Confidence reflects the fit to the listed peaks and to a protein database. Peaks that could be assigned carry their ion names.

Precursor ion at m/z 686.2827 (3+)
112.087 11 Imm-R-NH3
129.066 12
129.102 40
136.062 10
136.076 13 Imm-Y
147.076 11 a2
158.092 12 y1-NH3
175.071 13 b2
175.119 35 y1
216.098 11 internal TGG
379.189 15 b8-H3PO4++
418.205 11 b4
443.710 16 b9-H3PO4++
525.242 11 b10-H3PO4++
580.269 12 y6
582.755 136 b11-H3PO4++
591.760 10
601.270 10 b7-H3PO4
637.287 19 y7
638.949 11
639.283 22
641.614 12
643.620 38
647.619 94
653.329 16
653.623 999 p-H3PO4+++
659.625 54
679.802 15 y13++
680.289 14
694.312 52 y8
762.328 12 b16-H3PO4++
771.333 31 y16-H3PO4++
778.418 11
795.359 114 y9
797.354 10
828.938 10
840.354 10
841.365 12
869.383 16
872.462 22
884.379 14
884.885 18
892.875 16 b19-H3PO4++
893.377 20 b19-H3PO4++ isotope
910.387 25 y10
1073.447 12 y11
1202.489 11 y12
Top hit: SSSRGGS(+79.97)REYDTGGGSSSSR (prob. 95%)
Mods: phosphorylation on S7 | Molecular formula: C74H122N29O38P | Matched intensity: 78% | Protein: RNA-binding protein 15 (RBM15, Q96T37) | Position in protein: 103-122 | Organism: Homo sapiens | Order not fixed by the main ion series: S3-R4, G5-S7, G15-S19

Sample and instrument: The biological source of the sample is Homo sapiens. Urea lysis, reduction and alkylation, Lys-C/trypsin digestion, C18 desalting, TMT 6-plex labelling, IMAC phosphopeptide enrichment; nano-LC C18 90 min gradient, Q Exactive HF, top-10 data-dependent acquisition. Sample conditions: material: cultured cells (cell line). Acquired on Q Exactive HF.